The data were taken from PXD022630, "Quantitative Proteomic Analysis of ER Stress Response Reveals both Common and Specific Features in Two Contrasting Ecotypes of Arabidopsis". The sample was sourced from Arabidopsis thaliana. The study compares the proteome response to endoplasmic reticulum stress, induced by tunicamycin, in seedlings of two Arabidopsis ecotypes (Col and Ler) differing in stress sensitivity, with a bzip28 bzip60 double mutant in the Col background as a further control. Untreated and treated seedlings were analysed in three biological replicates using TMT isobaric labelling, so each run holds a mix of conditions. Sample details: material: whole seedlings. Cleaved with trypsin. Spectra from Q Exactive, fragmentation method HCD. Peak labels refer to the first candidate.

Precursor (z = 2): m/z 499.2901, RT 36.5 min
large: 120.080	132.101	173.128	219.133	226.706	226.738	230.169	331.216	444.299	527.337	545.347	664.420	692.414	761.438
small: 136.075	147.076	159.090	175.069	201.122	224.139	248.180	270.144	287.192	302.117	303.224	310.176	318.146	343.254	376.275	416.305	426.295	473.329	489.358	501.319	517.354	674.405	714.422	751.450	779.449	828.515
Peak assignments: 132.101 -> y1; 219.133 -> y2; 331.216 -> b1; 444.299 -> b2; 545.347 -> b3; 692.414 -> b4; 779.449 -> b5; 201.122 -> y2-H2O; 527.337 -> b3-H2O; 674.405 -> b4-H2O; 761.438 -> b5-H2O; 303.224 -> a1; 416.305 -> a2; 517.354 -> a3; 664.420 -> a4; 751.450 -> a5; 147.076 -> int. SS-CO; 175.069 -> int. SS; 120.080 -> imm. F; 230.169 -> cleaved tag
Sequences that fit:
#1 [TMT6plex]-TITFSSL (high, 99%)
Modified residues: a TMT 6/10/11-plex tag on the N-terminus; Mass error: -3.8 ppm; Share of listed intensity explained: 73%; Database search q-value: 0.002; Measured neutral mass: 996.566 Da; Termini: one end was not made by the enzyme